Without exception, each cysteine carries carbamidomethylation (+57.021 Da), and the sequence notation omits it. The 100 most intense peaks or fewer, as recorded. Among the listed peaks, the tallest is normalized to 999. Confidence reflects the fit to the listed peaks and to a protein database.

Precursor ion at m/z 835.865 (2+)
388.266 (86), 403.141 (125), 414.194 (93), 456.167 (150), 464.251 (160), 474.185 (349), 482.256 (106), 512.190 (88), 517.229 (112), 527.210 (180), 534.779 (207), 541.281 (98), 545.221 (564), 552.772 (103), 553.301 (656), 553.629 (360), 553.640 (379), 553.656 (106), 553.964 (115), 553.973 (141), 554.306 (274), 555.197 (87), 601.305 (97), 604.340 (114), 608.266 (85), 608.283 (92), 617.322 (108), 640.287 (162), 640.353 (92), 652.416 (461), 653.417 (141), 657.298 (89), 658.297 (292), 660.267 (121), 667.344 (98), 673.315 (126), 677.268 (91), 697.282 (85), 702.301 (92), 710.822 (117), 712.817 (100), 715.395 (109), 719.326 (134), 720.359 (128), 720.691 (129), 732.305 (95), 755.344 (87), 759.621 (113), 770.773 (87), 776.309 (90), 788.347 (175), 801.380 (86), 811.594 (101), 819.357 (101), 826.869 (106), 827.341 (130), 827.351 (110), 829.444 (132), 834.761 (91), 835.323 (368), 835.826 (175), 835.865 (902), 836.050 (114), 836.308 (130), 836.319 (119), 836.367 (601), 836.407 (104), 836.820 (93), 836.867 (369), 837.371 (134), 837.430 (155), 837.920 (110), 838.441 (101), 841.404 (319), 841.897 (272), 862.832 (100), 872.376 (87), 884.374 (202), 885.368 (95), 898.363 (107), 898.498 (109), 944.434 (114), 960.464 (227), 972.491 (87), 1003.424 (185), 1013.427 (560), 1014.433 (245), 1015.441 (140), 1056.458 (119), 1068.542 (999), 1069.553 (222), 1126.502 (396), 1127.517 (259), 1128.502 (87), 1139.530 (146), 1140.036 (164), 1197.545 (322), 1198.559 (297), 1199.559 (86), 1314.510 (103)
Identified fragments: 456.167: b5-H2O+ | 474.185: b5+ | 527.210: b6-H2O+ | 545.221: b6+ | 608.266: y5+ | 640.287: b7-H2O+ | 658.297: b7+ | 755.344: y6+ | 826.869: precursor-H2O++ | 827.351: precursor-NH3++ | 835.865: precursor++ | 884.374: y7+ | 898.363: b9-H2O+ | 1013.427: y8+ | 1014.433: y8+ isotope | 1015.441: y8+ 2nd isotope | 1126.502: y9+ | 1197.545: y10+
Assignment: TADGEAIEEFNMESK
Confidence in the match: 0.90
Elemental formula: C69H107N17O29S
Explained intensity: 27%
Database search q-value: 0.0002
Precursor neutral mass: 1669.715 Da

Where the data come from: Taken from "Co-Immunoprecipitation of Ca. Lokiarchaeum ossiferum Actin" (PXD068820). The sample was prepared from Candidatus Lokiarchaeum ossiferum. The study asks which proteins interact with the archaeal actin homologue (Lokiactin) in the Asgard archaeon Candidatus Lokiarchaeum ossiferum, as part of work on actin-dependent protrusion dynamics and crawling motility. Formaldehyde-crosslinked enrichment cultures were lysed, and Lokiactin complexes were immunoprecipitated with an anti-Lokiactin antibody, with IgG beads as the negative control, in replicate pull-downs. Conditions of this sample: material: formaldehyde-crosslinked cell lysate; treatment: IgG beads (control); extract: immunoprecipitation, on-bead digest. The protein sample was treated with trypsin for digestion. Measured on timsTOF HT.